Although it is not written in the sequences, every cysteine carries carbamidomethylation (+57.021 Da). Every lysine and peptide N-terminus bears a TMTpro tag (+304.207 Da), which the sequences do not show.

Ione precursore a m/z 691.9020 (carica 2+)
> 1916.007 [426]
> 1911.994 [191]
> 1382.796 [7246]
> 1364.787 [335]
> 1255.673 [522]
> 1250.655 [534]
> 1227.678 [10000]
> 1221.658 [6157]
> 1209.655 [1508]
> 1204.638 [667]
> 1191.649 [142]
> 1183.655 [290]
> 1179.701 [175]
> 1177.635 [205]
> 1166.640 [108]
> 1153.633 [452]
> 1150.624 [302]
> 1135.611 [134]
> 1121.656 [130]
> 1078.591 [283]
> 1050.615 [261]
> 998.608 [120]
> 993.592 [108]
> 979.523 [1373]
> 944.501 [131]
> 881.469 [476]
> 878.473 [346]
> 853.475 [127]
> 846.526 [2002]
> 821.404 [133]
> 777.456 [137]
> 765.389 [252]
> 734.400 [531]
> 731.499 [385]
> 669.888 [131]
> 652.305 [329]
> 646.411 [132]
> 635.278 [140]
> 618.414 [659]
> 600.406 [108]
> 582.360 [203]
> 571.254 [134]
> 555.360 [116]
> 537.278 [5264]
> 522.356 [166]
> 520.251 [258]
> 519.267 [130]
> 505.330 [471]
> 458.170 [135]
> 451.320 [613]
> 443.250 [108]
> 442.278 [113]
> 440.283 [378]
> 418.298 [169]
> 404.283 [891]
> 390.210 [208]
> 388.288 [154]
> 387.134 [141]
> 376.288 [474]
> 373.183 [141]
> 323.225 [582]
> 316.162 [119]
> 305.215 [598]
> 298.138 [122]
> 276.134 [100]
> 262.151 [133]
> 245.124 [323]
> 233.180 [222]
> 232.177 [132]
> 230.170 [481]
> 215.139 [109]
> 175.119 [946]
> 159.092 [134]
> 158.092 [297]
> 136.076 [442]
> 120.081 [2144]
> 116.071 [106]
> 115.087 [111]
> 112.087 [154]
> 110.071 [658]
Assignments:
  112.087 immonium R-NH3
  120.081 immonium F
  158.092 y_1-NH3
  175.119 y_1
  245.124 y_2-NH3
  262.151 y_2
  276.134 int FGA
  305.215 whole tag
  316.162 y_3-NH3
  373.183 y_4-NH3
  376.288 a_1
  390.210 y_4
  404.283 b_1
  443.250 int TLLD
  505.330 b_2
  519.267 y_5-H2O
  520.251 y_5-NH3
  537.278 y_5
  600.406 b_3-H2O
  618.414 b_3
  635.278 y_6-NH3
  652.305 y_6
  731.499 b_4
  765.389 y_7
  846.526 b_5
  878.473 y_8
  979.523 y_9
  993.592 b_6
  1050.615 b_7
  1121.656 b_8
  1382.796 precursor
First choice: VTLLDFGASR
Posterior probability: 99%
PTMs: only the fixed ones | Formula: C56[13C]7H104N14[15N]2O18 | Theoretical neutral mass: 1381.7890 Da | Share of listed intensity explained: 47% | Neutral mass: 1381.789 Da | Order taken from the database: none

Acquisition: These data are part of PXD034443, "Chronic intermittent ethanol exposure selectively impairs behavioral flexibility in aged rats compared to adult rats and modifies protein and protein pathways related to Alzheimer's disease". The origin of the sample is Rattus norvegicus. Digestion was done with trypsin. Which instrument? Q Exactive HF.